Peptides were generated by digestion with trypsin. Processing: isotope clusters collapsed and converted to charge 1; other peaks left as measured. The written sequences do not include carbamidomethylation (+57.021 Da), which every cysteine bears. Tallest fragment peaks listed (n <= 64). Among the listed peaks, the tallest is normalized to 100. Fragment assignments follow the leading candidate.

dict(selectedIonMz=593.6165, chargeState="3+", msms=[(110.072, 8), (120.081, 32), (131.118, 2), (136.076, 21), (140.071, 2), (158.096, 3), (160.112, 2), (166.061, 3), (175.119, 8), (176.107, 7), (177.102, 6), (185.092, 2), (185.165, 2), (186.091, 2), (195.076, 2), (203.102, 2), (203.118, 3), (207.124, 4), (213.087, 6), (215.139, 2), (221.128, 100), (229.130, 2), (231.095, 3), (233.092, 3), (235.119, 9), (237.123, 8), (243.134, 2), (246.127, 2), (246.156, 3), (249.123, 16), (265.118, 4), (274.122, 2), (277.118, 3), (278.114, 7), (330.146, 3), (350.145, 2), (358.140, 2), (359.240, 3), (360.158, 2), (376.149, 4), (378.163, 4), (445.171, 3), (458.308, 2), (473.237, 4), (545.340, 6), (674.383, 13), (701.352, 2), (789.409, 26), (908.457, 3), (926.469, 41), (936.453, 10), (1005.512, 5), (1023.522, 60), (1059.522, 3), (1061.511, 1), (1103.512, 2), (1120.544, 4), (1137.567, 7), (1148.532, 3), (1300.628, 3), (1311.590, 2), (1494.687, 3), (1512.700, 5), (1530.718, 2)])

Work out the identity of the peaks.
175.119 is y1, 246.156 is y2, 359.240 is y3, 458.308 is y4, 545.340 is y5, 674.383 is y6, 789.409 is y7, 926.469 is y8, 1023.522 is y9, 1137.567 is y10, 1300.628 is y11, 1530.718 is y13, 249.123 is b2, 378.163 is b3, 229.130 is y2-NH3, 908.457 is y8-H2O, 1005.512 is y9-H2O, 1120.544 is y10-NH3, 1512.700 is y13-H2O, 360.158 is b3-H2O, 221.128 is a2, 203.102 is int(ET-CO), 207.124 is int(PH-CO), 213.087 is int(ET-H2O), 231.095 is int(ET), 235.119 is int(PH), 237.123 is int(TY-CO), 265.118 is int(TY), 277.118 is int(FE), 278.114 is int(YN), 350.145 is int(PHD), 110.072 is H immonium, 120.081 is F immonium, 136.076 is Y immonium

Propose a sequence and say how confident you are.
TFETYNPHDESVIAR
Confidence: very high

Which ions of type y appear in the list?
y1, y2, y3, y4, y5, y6, y7, y8, y9, y10, y11 and y13.